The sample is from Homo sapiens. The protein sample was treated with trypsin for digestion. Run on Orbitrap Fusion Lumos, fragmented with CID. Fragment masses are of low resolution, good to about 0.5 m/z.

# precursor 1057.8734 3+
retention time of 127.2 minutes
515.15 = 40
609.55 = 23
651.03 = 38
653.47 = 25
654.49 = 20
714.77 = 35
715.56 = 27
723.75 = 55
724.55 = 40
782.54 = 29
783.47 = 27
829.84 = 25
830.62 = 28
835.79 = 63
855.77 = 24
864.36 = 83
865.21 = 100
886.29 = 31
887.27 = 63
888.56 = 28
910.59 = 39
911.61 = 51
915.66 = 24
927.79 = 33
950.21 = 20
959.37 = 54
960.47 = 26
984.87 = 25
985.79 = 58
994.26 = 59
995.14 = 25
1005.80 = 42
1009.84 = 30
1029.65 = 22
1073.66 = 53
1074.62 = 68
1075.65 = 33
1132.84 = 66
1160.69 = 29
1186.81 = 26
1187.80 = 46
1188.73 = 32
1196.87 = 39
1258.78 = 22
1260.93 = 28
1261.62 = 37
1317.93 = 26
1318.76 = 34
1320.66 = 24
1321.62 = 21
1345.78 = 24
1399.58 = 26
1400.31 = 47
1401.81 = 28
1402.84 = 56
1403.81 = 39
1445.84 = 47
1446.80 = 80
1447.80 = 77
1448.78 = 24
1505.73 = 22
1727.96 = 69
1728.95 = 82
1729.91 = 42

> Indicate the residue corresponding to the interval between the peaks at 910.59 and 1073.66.
Between the peaks lies a gap of 163.07, matching tyrosine (Y), for which the residue mass is 163.06.

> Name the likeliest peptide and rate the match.
1) [TMT6plex]-YHGDSVASLGTQPDLGSALYQENYK[TMT6plex] (99%)

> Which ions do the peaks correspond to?
864.36 is y13++, 723.75 is b12++, 959.37 is b7, 1073.66 is y6, 1445.84 is b12, 910.59 is y5, 886.29 is b15++, 782.54 is y4, 1401.81 is y10, 888.56 is b6, 1186.81 is y7, 960.47 is b7 M+1, 653.47 is y3, 829.84 is b14++, 984.87 is b18-H2O++

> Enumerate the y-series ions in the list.
y3, y4, y5, y6, y7, y10 and y13.

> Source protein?
Methylcrotonoyl-CoA carboxylase beta chain, mitochondrial (MCCC2, Q9HCC0), residues 23 to 47.